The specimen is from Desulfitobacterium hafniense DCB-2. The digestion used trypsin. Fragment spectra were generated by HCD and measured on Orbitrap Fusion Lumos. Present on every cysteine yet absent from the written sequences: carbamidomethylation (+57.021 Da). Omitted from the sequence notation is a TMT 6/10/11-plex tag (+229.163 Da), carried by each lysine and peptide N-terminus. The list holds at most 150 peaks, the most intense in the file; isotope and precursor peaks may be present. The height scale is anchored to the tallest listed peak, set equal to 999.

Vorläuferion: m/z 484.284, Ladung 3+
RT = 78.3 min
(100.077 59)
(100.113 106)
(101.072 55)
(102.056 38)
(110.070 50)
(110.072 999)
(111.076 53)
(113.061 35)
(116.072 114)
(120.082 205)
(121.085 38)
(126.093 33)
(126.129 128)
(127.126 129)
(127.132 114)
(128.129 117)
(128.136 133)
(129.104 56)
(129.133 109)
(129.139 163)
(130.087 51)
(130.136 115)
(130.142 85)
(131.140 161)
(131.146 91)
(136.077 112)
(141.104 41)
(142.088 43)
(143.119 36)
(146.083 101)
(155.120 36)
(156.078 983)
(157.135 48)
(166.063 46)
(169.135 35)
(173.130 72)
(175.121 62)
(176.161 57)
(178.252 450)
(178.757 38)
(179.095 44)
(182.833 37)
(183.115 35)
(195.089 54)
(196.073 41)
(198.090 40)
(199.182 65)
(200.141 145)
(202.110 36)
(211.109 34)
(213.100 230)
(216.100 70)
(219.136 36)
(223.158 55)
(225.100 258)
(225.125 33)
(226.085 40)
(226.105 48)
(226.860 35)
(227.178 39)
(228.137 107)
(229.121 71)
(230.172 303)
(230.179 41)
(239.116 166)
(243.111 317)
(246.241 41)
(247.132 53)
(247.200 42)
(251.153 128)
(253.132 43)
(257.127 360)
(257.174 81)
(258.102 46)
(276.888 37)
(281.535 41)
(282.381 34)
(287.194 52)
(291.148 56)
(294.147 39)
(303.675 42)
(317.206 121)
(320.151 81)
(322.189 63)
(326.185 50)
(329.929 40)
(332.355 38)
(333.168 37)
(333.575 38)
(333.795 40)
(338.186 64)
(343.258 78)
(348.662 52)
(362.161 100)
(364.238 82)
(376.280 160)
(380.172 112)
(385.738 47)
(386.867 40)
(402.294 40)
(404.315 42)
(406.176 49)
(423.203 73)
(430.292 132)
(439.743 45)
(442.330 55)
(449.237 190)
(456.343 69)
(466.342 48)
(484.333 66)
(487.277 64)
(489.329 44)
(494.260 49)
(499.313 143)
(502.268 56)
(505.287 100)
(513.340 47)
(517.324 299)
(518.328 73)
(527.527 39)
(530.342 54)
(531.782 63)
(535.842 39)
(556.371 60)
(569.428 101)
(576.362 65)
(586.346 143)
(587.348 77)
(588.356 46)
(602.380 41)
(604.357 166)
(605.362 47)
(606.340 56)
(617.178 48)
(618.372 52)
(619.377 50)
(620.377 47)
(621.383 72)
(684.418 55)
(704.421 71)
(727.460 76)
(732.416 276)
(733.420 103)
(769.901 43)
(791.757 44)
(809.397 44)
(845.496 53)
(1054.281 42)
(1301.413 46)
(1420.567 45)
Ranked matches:
1) SLSSQLLLHSH (confidence 99%)
Mods: only the fixed ones; Calculated monoisotopic mass: 1449.8143 Da; Explained intensity: 48%; Species: Desulfitobacterium hafniense; Measured neutral mass: 1449.830 Da; Cleavage: one end was not made by the enzyme; Stretches of unproven order: none
Fragment matches:
* 156.078 = y1
* 243.111 = y2
* 380.172 = y3
* 247.132 = y4²⁺
* 606.340 = y5
* 303.675 = y5²⁺
* 317.206 = b1
* 430.292 = b2
* 517.324 = b3
* 604.357 = b4
* 732.416 = b5
* 845.496 = b6
* 225.100 = y2-H2O
* 362.161 = y3-H2O
* 499.313 = b3-H2O
* 586.346 = b4-H2O
* 402.294 = a2
* 489.329 = a3
* 576.362 = a4
* 704.421 = a5
* 338.186 = int LHS
* 364.238 = int LLH
* 101.072 = imm. Q
* 110.072 = imm. H
* 230.172 = cleaved tag
* 126.129 = reporter ion
* 127.126 = reporter ion
* 127.132 = reporter ion
* 128.129 = reporter ion
* 128.136 = reporter ion
* 129.133 = reporter ion
* 129.139 = reporter ion
* 130.136 = reporter ion
* 130.142 = reporter ion
* 131.140 = reporter ion
* 131.146 = reporter ion
* 111.076 = imm. H 13C
* 226.105 = y2-H2O 13C
* 518.328 = b3 13C
* 587.348 = b4-H2O 13C
* 588.356 = b4-H2O 13C2
* 605.362 = b4 13C
* 733.420 = b5 13C